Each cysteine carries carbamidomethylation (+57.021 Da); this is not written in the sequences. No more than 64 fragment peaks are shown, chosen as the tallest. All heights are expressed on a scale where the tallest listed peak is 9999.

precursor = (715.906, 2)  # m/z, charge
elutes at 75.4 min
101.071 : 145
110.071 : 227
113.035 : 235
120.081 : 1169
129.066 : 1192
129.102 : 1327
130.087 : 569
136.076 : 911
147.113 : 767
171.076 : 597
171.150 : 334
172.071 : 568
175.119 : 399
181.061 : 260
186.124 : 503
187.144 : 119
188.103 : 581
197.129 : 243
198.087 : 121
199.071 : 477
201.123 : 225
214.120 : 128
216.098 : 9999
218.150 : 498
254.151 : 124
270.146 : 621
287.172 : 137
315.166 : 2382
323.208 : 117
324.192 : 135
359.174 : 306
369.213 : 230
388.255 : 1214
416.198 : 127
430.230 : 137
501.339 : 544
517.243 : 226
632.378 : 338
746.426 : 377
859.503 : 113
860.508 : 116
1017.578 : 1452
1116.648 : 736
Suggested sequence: TNVVGTLNMLGLAK, 99%
Modifications: none; Monoisotopic mass: 1429.7963 Da
Ion assignments:
| m/z | ion |
|---|---|
| 216.098 | b2 |
| 315.166 | b3 |
| 1017.578 | y10 |
| 129.102 | y1-H2O |
| 388.255 | y4 |
| 147.113 | y1 |
| 1116.648 | y11 |
| 188.103 | a2 |
| 130.087 | y1-NH3 |
| 501.339 | y5 |
| 186.124 | internal-NV-CO |
| 218.150 | y2 |
| 199.071 | b2-NH3 |
| 746.426 | y7 |
| 632.378 | y6 |
| 359.174 | internal-LNM |
| 201.123 | y2-NH3 |
| 287.172 | a3 |
| 214.120 | internal-NV |
| 416.198 | internal-NMLG |
| 198.087 | b2-H2O |
| 860.508 | y8 M+1 |
| 859.503 | y8 |

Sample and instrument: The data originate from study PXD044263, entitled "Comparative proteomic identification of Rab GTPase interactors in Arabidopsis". Taxonomy: Arabidopsis thaliana. Experimental condition: strain: Col-0; material: roots; treatment: naphthyl acetic acid; dose: 5 µM; time: 3 days after treatment (17 days growth); medium: 0.3x Murashige and Skoog, 1% sucrose, liquid; extract: anti-GFP co-immunoprecipitation of crosslinked microsomes. Digested with trypsin. Instrument of acquisition: Q Exactive.